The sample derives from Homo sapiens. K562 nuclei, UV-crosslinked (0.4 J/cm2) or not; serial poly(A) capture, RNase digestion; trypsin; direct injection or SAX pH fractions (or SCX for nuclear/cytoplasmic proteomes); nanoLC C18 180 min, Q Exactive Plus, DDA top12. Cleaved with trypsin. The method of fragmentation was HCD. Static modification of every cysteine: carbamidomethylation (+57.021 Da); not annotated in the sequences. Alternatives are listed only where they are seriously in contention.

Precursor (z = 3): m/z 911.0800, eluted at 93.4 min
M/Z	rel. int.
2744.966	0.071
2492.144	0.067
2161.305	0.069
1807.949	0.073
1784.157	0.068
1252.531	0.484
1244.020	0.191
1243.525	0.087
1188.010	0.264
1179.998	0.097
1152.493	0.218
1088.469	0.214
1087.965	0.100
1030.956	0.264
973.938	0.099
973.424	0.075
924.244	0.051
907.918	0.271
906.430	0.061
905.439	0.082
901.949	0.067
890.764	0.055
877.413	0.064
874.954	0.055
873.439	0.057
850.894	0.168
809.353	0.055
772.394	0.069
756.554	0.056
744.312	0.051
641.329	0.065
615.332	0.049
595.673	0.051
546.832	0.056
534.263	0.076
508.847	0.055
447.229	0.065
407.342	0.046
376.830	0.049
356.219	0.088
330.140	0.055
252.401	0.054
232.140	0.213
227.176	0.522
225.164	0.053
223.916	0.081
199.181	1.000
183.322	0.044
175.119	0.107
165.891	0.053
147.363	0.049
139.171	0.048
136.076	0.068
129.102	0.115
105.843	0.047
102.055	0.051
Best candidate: LIEAEDNMNCQMSNITVTYRDGR isolated at M+1
ID confidence: probable
Alternative assignments: none found
Chemical formula: C110H180N34O41S3
Explained intensity: 62%
Source protein: Small nuclear ribonucleoprotein Sm D3 (SNRPD3, P62318)
Protein positions: 32-54
Stretches of unproven order: D6-M8, C10-M12, S13-D21
Fragment assignments:
* 102.055 = E immonium
* 136.076 = Y immonium
* 175.119 = y1
* 199.181 = a2
* 227.176 = b2
* 232.140 = y2
* 330.140 = y3-NH3
* 356.219 = b3
* 641.329 = y11^2+
* 850.894 = y14^2+
* 907.918 = y15^2+
* 1087.965 = y18^2+
* 1088.469 = y18^2+ 13C
* 1152.493 = y19^2+
* 1188.010 = y20^2+
* 1243.525 = y21-H2O^2+
* 1244.020 = y21-NH3^2+
* 1252.531 = y21^2+